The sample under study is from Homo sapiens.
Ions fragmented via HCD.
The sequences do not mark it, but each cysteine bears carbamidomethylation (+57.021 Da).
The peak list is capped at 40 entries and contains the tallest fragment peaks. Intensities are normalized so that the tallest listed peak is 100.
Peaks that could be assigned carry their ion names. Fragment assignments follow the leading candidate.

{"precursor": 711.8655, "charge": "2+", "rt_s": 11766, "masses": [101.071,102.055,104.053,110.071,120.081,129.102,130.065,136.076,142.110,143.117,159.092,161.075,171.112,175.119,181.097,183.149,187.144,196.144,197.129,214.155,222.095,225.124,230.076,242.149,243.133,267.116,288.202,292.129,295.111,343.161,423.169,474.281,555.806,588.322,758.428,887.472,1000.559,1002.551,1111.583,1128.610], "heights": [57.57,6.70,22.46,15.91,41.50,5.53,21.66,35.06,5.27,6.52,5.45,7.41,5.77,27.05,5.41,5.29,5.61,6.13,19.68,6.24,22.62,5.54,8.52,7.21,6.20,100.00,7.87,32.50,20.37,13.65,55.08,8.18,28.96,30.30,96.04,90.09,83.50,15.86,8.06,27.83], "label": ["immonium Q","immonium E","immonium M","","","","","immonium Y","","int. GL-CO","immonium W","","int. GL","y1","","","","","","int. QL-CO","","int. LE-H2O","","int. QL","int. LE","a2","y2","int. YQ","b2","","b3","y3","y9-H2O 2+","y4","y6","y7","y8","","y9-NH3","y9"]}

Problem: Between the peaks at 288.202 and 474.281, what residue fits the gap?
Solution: The gap equals 186.079 and corresponds to tryptophan (W), which has a residue mass of 186.079.

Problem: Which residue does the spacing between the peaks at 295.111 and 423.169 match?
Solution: Gap: 128.058 | Match: glutamine (Q) | Residue mass: 128.059

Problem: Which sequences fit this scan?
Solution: MYQLEGLNWLR
Est. probability: 99%